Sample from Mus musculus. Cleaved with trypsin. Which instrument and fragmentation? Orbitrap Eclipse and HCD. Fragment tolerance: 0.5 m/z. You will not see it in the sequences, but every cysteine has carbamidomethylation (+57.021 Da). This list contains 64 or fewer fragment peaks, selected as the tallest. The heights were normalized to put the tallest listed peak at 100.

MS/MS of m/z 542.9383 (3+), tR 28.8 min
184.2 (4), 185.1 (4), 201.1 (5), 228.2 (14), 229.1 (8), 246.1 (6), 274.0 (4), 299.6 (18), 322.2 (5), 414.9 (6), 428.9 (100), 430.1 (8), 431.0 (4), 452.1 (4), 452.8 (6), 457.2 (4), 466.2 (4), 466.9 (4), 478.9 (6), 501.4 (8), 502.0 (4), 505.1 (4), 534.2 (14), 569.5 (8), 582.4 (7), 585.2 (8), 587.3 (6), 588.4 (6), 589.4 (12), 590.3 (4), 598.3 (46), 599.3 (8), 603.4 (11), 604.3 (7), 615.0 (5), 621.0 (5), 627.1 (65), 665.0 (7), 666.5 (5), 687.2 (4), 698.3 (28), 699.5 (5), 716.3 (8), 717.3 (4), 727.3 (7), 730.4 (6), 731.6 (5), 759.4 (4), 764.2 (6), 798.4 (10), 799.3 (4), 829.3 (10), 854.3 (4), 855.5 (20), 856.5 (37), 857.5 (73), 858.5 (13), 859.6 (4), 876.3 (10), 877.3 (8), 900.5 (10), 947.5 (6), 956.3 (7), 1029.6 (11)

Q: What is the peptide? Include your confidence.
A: RQGDAGIMAEPASAPR
Estimated confidence: 99%
Competing matches: n/a

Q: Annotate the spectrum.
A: 299.6 (y6++), 457.2 (b4+), 501.4 (y5+), 585.2 (b6+), 598.3 (y6+), 698.3 (b7+), 699.5 (b7+ isotope), 798.4 (y8+), 799.3 (y8+ isotope), 829.3 (b8+), 900.5 (b9+), 1029.6 (b10+)

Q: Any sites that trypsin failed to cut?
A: Missed after R1; count 1.

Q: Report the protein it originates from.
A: Uncharacterized protein C9orf40 homolog (Q8VCE4), residues 43 to 58 (other genes whose proteins hold it: 1).

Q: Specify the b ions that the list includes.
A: b4, b6, b7, b8, b9 and b10.